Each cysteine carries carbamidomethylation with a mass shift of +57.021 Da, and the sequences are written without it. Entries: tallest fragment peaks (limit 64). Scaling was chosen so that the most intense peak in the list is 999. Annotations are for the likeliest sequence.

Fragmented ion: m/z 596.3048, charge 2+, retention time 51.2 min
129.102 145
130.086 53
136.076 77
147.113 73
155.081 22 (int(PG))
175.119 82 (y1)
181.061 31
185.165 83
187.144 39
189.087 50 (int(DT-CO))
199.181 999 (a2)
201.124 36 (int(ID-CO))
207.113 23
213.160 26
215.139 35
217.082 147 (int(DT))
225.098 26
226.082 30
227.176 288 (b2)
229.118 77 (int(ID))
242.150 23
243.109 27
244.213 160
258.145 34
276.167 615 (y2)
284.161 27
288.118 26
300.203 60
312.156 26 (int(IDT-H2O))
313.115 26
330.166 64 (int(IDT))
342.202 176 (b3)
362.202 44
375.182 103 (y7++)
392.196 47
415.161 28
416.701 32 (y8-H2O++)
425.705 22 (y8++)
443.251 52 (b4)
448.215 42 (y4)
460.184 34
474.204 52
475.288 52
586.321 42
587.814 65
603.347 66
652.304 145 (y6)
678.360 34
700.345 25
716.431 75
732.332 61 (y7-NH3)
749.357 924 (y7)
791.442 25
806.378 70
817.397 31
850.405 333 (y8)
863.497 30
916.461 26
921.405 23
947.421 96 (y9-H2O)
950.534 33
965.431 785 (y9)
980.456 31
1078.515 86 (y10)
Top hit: IIDTPGFGDTR
Estimated confidence: 0.99
Modifications: none
Formula: C52H82N14O18
Precursor error: +1.6 ppm
Share of listed intensity explained: 74%
Bond coverage: 8 of 10
Observed mass: 1190.595 Da

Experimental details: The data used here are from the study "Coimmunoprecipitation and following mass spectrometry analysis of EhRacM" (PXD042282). Material from Entamoeba histolytica HM-1:IMSS was analysed. The sample: strain: HM-1:IMSS; material: trophozoites; genotype: empty vector (pEhEx-HA mock); treatment: DSP crosslinking; medium: BIS medium; extract: anti-HA co-immunoprecipitation eluate. The protein sample was treated with trypsin for digestion. Instrument | Orbitrap Fusion Lumos.